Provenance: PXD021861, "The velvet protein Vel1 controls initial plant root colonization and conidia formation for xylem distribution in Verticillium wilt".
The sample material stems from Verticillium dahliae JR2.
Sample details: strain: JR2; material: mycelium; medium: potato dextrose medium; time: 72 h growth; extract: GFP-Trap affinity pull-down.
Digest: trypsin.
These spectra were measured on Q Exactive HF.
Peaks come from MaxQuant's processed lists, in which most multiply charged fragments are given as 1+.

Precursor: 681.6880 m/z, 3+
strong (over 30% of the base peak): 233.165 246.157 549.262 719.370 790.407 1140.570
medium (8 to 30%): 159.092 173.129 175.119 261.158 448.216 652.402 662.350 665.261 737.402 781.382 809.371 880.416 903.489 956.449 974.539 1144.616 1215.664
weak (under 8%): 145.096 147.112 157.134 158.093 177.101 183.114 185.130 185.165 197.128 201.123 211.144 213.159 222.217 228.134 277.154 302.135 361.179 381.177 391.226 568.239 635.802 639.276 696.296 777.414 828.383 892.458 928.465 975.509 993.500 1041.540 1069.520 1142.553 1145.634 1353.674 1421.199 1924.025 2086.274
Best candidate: LFSVDEHAGIAIAGLTSDAR [99%]
Modifications: none; Error: -0.5 ppm; Share of listed intensity explained: 71%; Backbone bonds with an ion: 14 of 19; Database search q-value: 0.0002
Matched peaks: 719.370 = y7 | 790.407 = y8 | 246.157 = y2 | 1140.570 = b11 | 233.165 = a2 | 549.262 = y5 | 956.449 = b9 | 974.539 = y10 | 903.489 = y9 | 261.158 = b2 | 1215.664 = y13 | 1144.616 = y12 | 175.119 = y1 | 448.216 = y4 | 662.350 = y6 | 1069.520 = b10 | 158.093 = y1-NH3 | 157.134 = internal IA-CO | 361.179 = y3 | 828.383 = b7 | 1041.540 = a10 | 185.130 = internal IA | 302.135 = internal SVD